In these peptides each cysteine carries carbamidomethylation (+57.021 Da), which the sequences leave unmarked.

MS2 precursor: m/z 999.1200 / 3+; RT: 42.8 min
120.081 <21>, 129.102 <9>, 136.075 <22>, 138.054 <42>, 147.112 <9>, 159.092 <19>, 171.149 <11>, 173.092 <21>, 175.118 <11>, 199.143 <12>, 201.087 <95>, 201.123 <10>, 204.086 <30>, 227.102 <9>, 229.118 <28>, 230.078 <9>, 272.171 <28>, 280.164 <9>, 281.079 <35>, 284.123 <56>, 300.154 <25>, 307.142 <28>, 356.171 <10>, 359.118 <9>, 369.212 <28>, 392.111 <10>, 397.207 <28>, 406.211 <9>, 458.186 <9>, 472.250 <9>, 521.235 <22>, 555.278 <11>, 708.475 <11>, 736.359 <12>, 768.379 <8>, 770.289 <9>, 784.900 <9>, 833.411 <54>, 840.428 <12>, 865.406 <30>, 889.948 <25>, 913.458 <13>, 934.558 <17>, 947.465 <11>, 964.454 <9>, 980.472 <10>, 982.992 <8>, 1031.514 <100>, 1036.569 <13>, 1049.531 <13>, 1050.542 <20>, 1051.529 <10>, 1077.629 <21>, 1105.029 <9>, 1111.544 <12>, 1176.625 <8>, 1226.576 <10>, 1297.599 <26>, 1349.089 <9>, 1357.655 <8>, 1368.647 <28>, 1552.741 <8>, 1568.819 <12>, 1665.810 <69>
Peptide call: AEVENDEM[+15.9949]PADLPSLAADFVESKDVCK (prob. 0.99)
PTMs: oxidation on M8 | Calculated mass: 2994.3474 Da | Intensity explained: 65% | Protein: Albumin (ALB, P02768) | Position in protein: 315-341 | Organism: Homo sapiens
Marked peaks: 120.081 imm F; 129.102 y1-H2O; 147.112 y1; 173.092 a2; 201.087 b2; 201.123 int SL; 229.118 int EV; 230.078 int ND; 284.123 int PAD; 300.154 b3; 307.142 y2; 359.118 int END; 369.212 int PSLA; 392.111 int DEM[+15.9949]; 397.207 int PADL; 406.211 y3; 458.186 int VEND; 521.235 y4; 555.278 int PSLAAD; 736.359 y6; 770.289 b7-NH3; 833.411 y15++; 865.406 y7; 889.948 y16++; 947.465 y17++; 982.992 y18++; 1031.514 y19++; 1105.029 y20++; 1111.544 y9; 1226.576 y10; 1297.599 y11; 1368.647 y12; 1665.810 y15

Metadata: This one is from Homo sapiens. The study characterises the normal human urinary proteome and endogenous peptidome as a reference for biomarker discovery. Urine from six healthy individuals was separated by ultrafiltration into a protein fraction and an endogenous peptide fraction, which were each fractionated and analysed by LC-MS/MS in duplicate injections. Urine ultrafiltration separating proteins (retentate, digested) from endogenous peptides (filtrate); each fractionated into pooled fractions (3-5, 6, 7-9); LC-MS/MS on Q Exactive, duplicate injections. Sample details: material: urine; clinical group: healthy; extract: protein fraction (ultrafiltration retentate, digested); fraction: fraction 3-5; method: LC-MS/MS, Q Exactive. Fragmented using HCD.